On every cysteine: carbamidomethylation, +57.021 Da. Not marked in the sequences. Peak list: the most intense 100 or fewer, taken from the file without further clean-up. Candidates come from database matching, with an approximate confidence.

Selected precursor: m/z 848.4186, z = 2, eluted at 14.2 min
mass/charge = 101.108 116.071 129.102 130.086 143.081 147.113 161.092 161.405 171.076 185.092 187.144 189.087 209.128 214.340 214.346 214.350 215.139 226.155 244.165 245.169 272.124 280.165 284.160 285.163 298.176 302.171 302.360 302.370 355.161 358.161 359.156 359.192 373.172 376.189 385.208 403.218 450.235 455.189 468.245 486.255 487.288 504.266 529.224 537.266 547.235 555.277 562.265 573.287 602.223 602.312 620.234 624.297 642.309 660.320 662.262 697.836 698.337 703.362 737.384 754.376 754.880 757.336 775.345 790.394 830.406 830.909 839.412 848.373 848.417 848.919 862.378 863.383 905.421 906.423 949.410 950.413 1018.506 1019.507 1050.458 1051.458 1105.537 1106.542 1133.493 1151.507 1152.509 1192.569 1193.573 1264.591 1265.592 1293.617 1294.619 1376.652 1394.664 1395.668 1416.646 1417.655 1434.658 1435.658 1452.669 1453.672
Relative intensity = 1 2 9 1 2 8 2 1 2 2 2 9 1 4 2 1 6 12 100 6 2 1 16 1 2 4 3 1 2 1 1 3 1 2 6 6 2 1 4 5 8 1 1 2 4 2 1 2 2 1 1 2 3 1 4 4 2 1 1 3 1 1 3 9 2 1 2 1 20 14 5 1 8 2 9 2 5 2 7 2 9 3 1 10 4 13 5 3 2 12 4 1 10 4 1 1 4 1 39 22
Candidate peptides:
1. STITTSSLDSTDKDPK 99%
Chemical formula: C69H118N18O31; Share of listed intensity explained: 78%; Observed mass: 1694.823 Da
Assigned peaks:
mz,ion
244.17,y_2
1452.67,b_14
1453.67,b_14 iso1
848.42,parent^2+
284.16,b_3-H2O
848.92,parent^2+ iso1
1192.57,y_11
1293.62,y_12
226.16,y_2-H2O
1394.66,y_13
189.09,b_2
129.10,y_1-H2O
1105.54,y_10
790.39,y_7
147.11,y_1
487.29,y_4
905.42,y_8
245.17,y_2 iso1
403.22,b_4
385.21,b_4-H2O
215.14,internal TI
1018.51,y_9
486.26,b_5-H2O
1193.57,y_11 iso1
1294.62,y_12 iso1
1395.67,y_13 iso1
697.84,y_13^2+
302.17,b_3
1434.66,b_14-H2O
754.38,y_14^2+
359.19,y_3
1106.54,y_10 iso1
906.42,y_8 iso1
698.34,y_13^2+ iso1
161.09,a_2
1019.51,y_9 iso1
187.14,internal TI-CO
573.29,b_6-H2O
839.41,parent-H2O^2+
171.08,b_2-H2O
1435.66,b_14-H2O iso1
754.88,y_14^2+ iso1
101.11,K immonium
130.09,y_1-NH3
660.32,b_7-H2O
703.36,y_6
359.16,internal DKD
602.31,y_5
1376.65,y_13-H2O
285.16,b_3-H2O iso1
504.27,b_5

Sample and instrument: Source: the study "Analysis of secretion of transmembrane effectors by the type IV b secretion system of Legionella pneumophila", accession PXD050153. Taxonomy: Legionella pneumophila. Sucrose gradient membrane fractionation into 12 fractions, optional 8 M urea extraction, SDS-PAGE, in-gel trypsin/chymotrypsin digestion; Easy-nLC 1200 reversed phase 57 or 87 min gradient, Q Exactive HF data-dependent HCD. Enzyme: trypsin. Peptide fragmentation: HCD.